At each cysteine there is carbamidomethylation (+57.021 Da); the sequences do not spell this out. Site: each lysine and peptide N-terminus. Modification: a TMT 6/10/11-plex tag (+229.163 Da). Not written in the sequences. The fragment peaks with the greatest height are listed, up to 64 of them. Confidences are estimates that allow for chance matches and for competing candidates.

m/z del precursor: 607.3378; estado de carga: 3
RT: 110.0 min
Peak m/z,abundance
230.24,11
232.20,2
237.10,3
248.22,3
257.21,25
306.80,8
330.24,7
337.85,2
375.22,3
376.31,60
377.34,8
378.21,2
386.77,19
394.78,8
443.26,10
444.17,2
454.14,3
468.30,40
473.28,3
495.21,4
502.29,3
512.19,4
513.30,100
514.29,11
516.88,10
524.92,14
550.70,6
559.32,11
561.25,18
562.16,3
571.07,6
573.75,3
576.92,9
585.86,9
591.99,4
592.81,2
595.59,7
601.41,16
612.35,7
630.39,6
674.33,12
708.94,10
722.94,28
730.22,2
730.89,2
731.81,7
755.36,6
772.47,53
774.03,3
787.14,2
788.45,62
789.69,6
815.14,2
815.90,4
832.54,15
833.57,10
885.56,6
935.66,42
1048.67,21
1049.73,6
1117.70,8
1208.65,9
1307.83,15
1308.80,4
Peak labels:
376.31 → y1 +K
513.30 → y2 +H
257.21 → y2^2
612.35 → y3 +V
306.80 → y3^2
772.47 → y4 +C
386.77 → y4^2
885.56 → y5 +L
443.26 → y5^2
516.88 → y6^2 +F
630.39 → y8^2 +IN
561.25 → b3 +MAE
674.33 → b4 +I
788.45 → b5 +N
394.78 → b5^2
935.66 → b6 +F
468.30 → b6^2
1048.67 → b7 +L
524.92 → b7^2
1208.65 → b8 +C
1307.83 → b9 +V
722.94 → b10^2 +H
755.36 → y4-NH3
601.41 → precursor-H2O^3
377.34 → y1 isotope
514.29 → y2 isotope
562.16 → b3 isotope
1049.73 → b7 isotope
1308.80 → b9 isotope
Matches: {"MAEINFLCVHK": "99%"}
Theoretical neutral mass: 1818.9890 Da
Precursor mass error: +1.4 ppm
Share of listed intensity explained: 78%
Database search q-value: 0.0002
Order not fixed by the main ion series: M1-E3

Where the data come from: Species sampled: Paratrimastix pyriformis. The sample: material: cells; tmt channels: differential centrifugation subcellular fractions (LOPIT). Proteolytic enzyme: trypsin. Spectra were acquired by CID fragmentation; the instrument was Orbitrap Fusion. The fragment scans are low resolution (about ±0.5 m/z).